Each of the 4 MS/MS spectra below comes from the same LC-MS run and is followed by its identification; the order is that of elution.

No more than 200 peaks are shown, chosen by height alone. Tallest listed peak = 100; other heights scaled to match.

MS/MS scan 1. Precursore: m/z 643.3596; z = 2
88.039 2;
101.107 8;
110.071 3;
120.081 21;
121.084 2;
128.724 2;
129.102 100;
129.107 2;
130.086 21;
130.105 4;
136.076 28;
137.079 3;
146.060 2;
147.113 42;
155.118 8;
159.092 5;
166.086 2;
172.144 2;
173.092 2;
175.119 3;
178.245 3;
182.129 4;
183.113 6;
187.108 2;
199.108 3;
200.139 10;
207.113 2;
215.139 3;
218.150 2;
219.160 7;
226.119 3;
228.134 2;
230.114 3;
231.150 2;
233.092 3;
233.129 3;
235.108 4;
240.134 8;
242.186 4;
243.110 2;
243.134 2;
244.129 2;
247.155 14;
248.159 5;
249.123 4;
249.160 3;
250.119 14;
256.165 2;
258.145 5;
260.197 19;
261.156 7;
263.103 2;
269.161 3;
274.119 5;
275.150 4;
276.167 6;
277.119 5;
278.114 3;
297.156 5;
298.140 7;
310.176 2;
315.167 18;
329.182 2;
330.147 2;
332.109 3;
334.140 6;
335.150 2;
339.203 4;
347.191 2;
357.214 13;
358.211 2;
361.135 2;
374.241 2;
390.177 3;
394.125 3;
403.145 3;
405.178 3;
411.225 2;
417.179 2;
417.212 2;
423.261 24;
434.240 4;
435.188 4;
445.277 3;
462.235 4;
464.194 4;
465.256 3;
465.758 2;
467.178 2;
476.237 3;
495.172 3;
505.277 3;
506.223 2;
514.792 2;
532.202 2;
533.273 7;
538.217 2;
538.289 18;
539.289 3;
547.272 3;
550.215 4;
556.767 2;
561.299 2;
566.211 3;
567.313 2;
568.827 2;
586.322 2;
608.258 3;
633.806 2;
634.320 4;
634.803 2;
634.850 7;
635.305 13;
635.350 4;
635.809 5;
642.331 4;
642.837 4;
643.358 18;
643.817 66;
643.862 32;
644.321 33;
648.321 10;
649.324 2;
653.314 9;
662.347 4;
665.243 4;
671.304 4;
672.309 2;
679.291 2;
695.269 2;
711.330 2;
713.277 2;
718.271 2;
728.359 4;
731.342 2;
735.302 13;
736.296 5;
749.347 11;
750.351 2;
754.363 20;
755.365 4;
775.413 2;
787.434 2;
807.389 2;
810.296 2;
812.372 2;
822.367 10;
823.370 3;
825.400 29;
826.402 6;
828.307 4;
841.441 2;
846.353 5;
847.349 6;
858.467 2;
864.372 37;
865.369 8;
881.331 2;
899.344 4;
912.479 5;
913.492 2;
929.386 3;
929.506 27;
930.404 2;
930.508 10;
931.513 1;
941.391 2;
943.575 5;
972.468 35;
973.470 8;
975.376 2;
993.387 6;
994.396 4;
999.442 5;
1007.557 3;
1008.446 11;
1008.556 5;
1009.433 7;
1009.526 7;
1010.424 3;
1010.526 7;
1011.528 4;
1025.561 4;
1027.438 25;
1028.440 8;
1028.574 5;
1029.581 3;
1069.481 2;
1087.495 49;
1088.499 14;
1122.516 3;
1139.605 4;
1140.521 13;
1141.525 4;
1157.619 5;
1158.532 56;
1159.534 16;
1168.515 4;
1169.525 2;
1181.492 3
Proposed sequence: KQ(+0.98)GLANDIALNK
Chance of being right: 0.99
Monoisotopic mass: 1284.7038 Da
Precursor mass error: +0.7 ppm
Share of listed intensity explained: 22%
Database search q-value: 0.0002
Matched peaks: 147.11 y(1) | 261.16 y(2) | 374.24 y(3) | 445.28 y(4) | 787.43 y(7) | 858.47 y(8) | 1028.57 y(10) | 514.79 y(10)++ | 1157.62 y(11) | 258.15 b(2) | 315.17 b(3) | 728.36 b(7) | 841.44 b(8) | 912.48 b(9) | 1025.56 b(10) | 1139.61 b(11) | 129.10 y(1)-H2O | 130.09 y(1)-NH3 | 244.13 y(2)-NH3 | 357.21 y(3)-NH3 | 240.13 b(2)-H2O | 297.16 b(3)-H2O | 298.14 b(3)-NH3 | 411.23 b(4)-NH3 | 711.33 b(7)-NH3 | 1007.56 b(10)-H2O | 561.30 b(11)-H2O++ | 101.11 a(1) | 634.85 precursor-NH3++ | 643.36 precursor++ | 88.04 Imm-D | 130.11 y(1)-H2O iso1 | 635.35 precursor-NH3++ iso1 | 1029.58 y(10) iso1

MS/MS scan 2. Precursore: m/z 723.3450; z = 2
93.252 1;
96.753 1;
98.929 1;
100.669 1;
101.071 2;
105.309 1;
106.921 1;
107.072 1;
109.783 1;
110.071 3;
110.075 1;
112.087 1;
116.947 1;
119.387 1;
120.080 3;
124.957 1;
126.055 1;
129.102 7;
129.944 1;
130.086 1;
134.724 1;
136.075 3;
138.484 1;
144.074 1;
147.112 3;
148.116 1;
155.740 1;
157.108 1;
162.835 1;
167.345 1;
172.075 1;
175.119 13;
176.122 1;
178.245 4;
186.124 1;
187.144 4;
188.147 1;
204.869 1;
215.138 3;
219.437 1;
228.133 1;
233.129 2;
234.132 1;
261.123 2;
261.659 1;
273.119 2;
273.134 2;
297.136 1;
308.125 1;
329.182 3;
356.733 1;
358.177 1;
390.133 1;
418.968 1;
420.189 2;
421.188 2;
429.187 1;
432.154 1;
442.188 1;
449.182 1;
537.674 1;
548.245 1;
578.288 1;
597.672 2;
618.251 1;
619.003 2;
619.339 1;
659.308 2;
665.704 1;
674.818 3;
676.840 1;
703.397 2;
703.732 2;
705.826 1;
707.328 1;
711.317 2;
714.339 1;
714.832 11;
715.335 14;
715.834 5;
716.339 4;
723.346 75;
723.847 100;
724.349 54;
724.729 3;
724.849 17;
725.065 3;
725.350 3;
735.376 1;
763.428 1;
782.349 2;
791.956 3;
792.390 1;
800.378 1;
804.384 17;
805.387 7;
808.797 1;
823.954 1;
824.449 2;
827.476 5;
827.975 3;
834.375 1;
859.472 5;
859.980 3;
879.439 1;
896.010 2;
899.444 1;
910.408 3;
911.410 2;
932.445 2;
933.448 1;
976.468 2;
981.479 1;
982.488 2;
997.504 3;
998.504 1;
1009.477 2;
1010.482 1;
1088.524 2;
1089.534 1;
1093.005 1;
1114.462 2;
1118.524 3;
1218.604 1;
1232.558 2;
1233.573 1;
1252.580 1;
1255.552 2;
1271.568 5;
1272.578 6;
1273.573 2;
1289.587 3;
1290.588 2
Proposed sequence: RM(+31.99)EVYAQVFDR
Chance of being right: 0.85
Competing matches: none of these - 0.15
Monoisotopic mass: 1444.6769 Da
Precursor mass error: -1.0 ppm
Share of listed intensity explained: 67%
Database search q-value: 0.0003
Matched peaks: 175.12 y(1) | 735.38 y(6) | 997.50 y(8) | 1289.59 y(10) | 449.18 b(3) | 548.25 b(4) | 711.32 b(5) | 782.35 b(6) | 910.41 b(7) | 1009.48 b(8) | 1271.57 b(10) | 157.11 y(1)-H2O | 273.12 y(2)-NH3 | 420.19 y(3)-NH3 | 432.15 b(3)-NH3 | 421.19 a(3) | 981.48 a(8) | 714.34 precursor-H2O++ | 714.83 precursor-NH3++ | 723.35 precursor++ | 101.07 Imm-Q | 112.09 Imm-R-NH3 | 120.08 Imm-F | 136.08 Imm-Y | 176.12 y(1) iso1 | 715.34 precursor-NH3++ iso1 | 715.83 precursor-NH3++ iso2 | 716.34 precursor-NH3++ iso3 | 723.85 precursor++ iso1 | 724.35 precursor++ iso2 | 724.85 precursor++ iso3 | 911.41 b(7) iso1 | 998.50 y(8) iso1 | 1010.48 b(8) iso1 | 1272.58 b(10) iso1 | 1273.57 b(10) iso2 | 1290.59 y(10) iso1

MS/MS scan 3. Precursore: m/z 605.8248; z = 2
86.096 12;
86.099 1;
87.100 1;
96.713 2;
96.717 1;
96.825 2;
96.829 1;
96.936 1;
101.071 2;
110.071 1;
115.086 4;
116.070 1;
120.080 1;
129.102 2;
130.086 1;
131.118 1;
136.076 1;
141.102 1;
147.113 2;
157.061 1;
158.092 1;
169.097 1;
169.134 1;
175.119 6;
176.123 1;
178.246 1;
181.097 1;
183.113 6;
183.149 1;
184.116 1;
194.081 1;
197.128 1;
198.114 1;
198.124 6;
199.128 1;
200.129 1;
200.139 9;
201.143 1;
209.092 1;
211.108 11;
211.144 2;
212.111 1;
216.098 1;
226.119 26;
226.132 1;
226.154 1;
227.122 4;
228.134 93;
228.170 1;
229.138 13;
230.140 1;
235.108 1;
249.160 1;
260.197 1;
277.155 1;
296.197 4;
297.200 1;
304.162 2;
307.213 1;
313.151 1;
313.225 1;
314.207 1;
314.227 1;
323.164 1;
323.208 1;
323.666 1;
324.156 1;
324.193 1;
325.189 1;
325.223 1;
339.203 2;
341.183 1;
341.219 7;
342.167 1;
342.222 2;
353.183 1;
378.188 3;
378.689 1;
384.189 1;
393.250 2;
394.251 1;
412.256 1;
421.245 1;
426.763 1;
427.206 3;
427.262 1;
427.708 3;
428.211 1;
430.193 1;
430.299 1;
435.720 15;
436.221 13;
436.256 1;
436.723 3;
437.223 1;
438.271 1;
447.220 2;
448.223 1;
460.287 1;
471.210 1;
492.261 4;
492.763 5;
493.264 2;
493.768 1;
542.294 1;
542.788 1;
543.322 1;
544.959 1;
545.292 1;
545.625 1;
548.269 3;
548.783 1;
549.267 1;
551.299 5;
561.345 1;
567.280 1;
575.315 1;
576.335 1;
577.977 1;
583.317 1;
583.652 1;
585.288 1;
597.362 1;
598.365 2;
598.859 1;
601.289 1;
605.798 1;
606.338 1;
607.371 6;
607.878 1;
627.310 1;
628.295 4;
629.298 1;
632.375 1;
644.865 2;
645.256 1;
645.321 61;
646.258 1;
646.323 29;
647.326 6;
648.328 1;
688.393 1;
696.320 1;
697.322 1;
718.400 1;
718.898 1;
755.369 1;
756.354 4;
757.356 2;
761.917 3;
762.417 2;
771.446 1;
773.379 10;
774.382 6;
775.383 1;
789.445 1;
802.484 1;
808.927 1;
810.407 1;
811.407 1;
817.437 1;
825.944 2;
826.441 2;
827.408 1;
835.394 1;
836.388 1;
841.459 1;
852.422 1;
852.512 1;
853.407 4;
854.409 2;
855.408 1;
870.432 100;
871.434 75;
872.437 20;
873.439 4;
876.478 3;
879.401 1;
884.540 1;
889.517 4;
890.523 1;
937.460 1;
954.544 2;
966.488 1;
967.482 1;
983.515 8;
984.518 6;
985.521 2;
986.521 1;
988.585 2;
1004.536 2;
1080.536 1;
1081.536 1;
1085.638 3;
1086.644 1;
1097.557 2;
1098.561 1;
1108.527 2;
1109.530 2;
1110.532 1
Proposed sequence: LNLPQPTE(+14.02)ER
Chance of being right: 0.85
Competing matches: none of these - 0.15
Monoisotopic mass: 1209.6354 Da
Precursor mass error: -0.3 ppm
Share of listed intensity explained: 83%
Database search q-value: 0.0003
Protein: Ribosome-recycling factor (frr, A0A0H5B560)
Protein's organism: Prevotella intermedia
Matched peaks: 175.12 y(1) | 304.16 y(2) | 447.22 y(3) | 548.27 y(4) | 645.32 y(5) | 323.16 y(5)++ | 773.38 y(6) | 870.43 y(7) | 435.72 y(7)++ | 983.52 y(8) | 492.26 y(8)++ | 1097.56 y(9) | 228.13 b(2) | 341.22 b(3) | 438.27 b(4) | 158.09 y(1)-NH3 | 430.19 y(3)-NH3 | 627.31 y(5)-H2O | 628.30 y(5)-NH3 | 755.37 y(6)-H2O | 756.35 y(6)-NH3 | 378.19 y(6)-H2O++ | 852.42 y(7)-H2O | 853.41 y(7)-NH3 | 427.21 y(7)-NH3++ | 966.49 y(8)-NH3 | 1080.54 y(9)-NH3 | 211.11 b(2)-NH3 | 323.21 b(3)-H2O | 324.19 b(3)-NH3 | 421.25 b(4)-NH3 | 200.14 a(2) | 313.23 a(3) | 183.15 internal-LP-CO | 198.12 internal-PQ-CO | 211.14 internal-LP | 226.12 internal-PQ | 324.16 internal-PTE(+14.02)-H2O | 325.19 internal-NLP | 339.20 internal-LPQ | 342.17 internal-PTE(+14.02) | 436.26 internal-LPQP | 471.21 internal-PTE(+14.02)E | 567.28 internal-PQPTE(+14.02) | 696.32 internal-PQPTE(+14.02)E | 86.10 Imm-L/I | 101.07 Imm-Q | 87.10 Imm-L/I iso1 | 176.12 y(1) iso1 | 199.13 internal-PQ-CO iso1 | 201.14 a(2) iso1 | 212.11 b(2)-NH3 iso1 | 227.12 internal-PQ iso1 | 229.14 b(2) iso1 | 230.14 b(2) iso2 | 323.67 y(5)++ iso1 | 342.22 b(3) iso1 | 378.69 y(6)-H2O++ iso1 | 427.71 y(7)-NH3++ iso1 | 428.21 y(7)-NH3++ iso2 | 436.22 y(7)++ iso1 | 436.72 y(7)++ iso2 | 437.22 y(7)++ iso3 | 448.22 y(3) iso1 | 492.76 y(8)++ iso1 | 493.26 y(8)++ iso2 | 493.77 y(8)++ iso3 | 549.27 y(4) iso1 | 629.30 y(5)-NH3 iso1 | 646.32 y(5) iso1 | 647.33 y(5) iso2 | 648.33 y(5) iso3 | 697.32 internal-PQPTE(+14.02)E iso1 | 757.36 y(6)-NH3 iso1 | 774.38 y(6) iso1 | 775.38 y(6) iso2 | 854.41 y(7)-NH3 iso1 | 855.41 y(7)-NH3 iso2 | 871.43 y(7) iso1 | 872.44 y(7) iso2 | 873.44 y(7) iso3 | 984.52 y(8) iso1 | 985.52 y(8) iso2 | 986.52 y(8) iso3 | 1081.54 y(9)-NH3 iso1 | 1098.56 y(9) iso1

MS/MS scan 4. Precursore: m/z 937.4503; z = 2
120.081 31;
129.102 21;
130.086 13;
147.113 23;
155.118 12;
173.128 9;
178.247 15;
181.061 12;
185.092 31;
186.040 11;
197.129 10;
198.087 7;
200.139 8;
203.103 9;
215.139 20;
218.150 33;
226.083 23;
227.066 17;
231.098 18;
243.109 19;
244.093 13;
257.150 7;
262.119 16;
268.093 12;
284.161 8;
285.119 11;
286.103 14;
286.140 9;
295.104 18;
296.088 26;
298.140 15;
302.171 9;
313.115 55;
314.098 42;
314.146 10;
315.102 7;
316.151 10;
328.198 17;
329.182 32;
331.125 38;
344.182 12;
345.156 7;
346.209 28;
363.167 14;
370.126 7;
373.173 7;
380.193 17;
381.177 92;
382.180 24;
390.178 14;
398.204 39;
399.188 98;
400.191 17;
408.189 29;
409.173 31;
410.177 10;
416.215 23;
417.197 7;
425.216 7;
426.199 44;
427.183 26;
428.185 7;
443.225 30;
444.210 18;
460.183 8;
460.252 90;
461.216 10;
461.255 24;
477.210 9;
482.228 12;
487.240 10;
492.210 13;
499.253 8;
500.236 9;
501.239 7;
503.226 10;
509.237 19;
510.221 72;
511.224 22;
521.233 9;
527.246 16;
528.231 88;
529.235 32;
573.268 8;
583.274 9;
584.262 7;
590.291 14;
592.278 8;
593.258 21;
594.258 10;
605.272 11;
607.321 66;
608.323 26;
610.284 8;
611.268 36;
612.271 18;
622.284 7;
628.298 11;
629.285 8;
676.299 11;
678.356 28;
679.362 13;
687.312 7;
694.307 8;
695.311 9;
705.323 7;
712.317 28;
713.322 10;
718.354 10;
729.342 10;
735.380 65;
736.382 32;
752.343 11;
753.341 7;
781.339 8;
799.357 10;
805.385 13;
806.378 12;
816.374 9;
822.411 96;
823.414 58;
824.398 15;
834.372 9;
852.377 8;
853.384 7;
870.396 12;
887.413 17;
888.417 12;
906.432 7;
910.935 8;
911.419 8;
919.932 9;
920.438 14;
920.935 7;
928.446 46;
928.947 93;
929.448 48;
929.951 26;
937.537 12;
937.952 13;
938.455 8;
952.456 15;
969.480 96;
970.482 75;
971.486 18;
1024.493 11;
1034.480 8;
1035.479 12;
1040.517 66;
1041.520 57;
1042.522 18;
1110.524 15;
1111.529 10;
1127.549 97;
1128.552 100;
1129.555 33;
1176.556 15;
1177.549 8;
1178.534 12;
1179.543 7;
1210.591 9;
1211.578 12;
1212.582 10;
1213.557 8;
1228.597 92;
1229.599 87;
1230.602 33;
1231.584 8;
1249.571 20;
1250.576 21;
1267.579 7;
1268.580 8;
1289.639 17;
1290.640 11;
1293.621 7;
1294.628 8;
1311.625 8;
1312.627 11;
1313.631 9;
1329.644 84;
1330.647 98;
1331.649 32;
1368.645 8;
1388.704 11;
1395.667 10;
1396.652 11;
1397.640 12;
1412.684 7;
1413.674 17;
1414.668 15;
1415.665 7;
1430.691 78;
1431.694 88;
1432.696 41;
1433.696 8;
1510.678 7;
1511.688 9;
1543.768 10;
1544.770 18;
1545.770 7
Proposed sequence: QN(+0.98)SITTTSAFSGAFNQAK
Chance of being right: 0.98
Monoisotopic mass: 1872.8854 Da
Precursor mass error: +0.4 ppm
Share of listed intensity explained: 70%
Protein: GTP cyclohydrolase 1 (folE, A0A0T7ANB3)
Protein's organism: Prevotella intermedia
Matched peaks: 147.11 y(1) | 218.15 y(2) | 346.21 y(3) | 460.25 y(4) | 607.32 y(5) | 678.36 y(6) | 735.38 y(7) | 822.41 y(8) | 969.48 y(9) | 1040.52 y(10) | 1127.55 y(11) | 1228.60 y(12) | 1329.64 y(13) | 1430.69 y(14) | 1543.77 y(15) | 244.09 b(2) | 331.13 b(3) | 444.21 b(4) | 1267.58 b(13) | 129.10 y(1)-H2O | 130.09 y(1)-NH3 | 200.14 y(2)-H2O | 328.20 y(3)-H2O | 329.18 y(3)-NH3 | 443.23 y(4)-NH3 | 590.29 y(5)-NH3 | 718.35 y(7)-NH3 | 805.39 y(8)-NH3 | 952.46 y(9)-NH3 | 1110.52 y(11)-NH3 | 1210.59 y(12)-H2O | 1211.58 y(12)-NH3 | 1311.63 y(13)-H2O | 1312.63 y(13)-NH3 | 1412.68 y(14)-H2O | 1413.67 y(14)-NH3 | 226.08 b(2)-H2O | 227.07 b(2)-NH3 | 313.12 b(3)-H2O | 314.10 b(3)-NH3 | 426.20 b(4)-H2O | 427.18 b(4)-NH3 | 527.25 b(5)-H2O | 528.23 b(5)-NH3 | 628.30 b(6)-H2O | 729.34 b(7)-H2O | 816.37 b(8)-H2O | 887.41 b(9)-H2O | 1034.48 b(10)-H2O | 1178.53 b(12)-H2O | 1249.57 b(13)-H2O | 1510.68 b(15)-H2O | 416.22 a(4) | 928.45 precursor-H2O++ | 185.09 internal-TT-H2O | 197.13 internal-IT-H2O | 203.10 internal-TT | 215.14 internal-IT | 243.11 internal-NQ | 262.12 internal-FN | 284.16 internal-SIT-H2O | 298.14 internal-N(+0.98)SI-H2O | 302.17 internal-SIT | 314.15 internal-NQA | 316.15 internal-N(+0.98)SI | 363.17 internal-AFSG | 390.18 internal-FNQ | 417.20 internal-N(+0.98)SIT | 461.22 internal-AFNQ | 120.08 Imm-F | 315.10 b(3)-NH3 iso1 | 428.19 b(4)-NH3 iso1 | 461.26 y(4) iso1 | 529.24 b(5)-NH3 iso1 | 608.32 y(5) iso1 | 679.36 y(6) iso1 | 736.38 y(7) iso1 | 823.41 y(8) iso1 | 888.42 b(9)-H2O iso1 | 928.95 precursor-H2O++ iso1 | 929.45 precursor-H2O++ iso2 | 929.95 precursor-H2O++ iso3 | 970.48 y(9) iso1 | 971.49 y(9) iso2 | 1041.52 y(10) iso1 | 1042.52 y(10) iso2 | 1111.53 y(11)-NH3 iso1 | 1128.55 y(11) iso1 | 1129.56 y(11) iso2 | 1179.54 b(12)-H2O iso1 | 1212.58 y(12)-NH3 iso1 | 1229.60 y(12) iso1 | 1230.60 y(12) iso2 | 1250.58 b(13)-H2O iso1 | 1268.58 b(13) iso1 | 1313.63 y(13)-NH3 iso1 | 1330.65 y(13) iso1 | 1331.65 y(13) iso2 | 1414.67 y(14)-NH3 iso1 | 1415.67 y(14)-NH3 iso2 | 1431.69 y(14) iso1 | 1432.70 y(14) iso2 | 1433.70 y(14) iso3 | 1511.69 b(15)-H2O iso1 | 1544.77 y(15) iso1 | 1545.77 y(15) iso2

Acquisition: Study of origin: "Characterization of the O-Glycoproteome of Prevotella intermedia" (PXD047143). Sample: Prevotella intermedia ATCC 25611 = DSM 20706. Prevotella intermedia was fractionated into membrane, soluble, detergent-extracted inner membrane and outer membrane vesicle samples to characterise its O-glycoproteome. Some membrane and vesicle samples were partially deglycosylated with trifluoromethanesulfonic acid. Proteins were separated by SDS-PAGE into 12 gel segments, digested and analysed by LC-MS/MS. Experimental condition: strain: ATCC 25611. Proteins were subjected to digestion with trypsin. For these measurements the instrument was Orbitrap Fusion Lumos and fragmentation was done by HCD.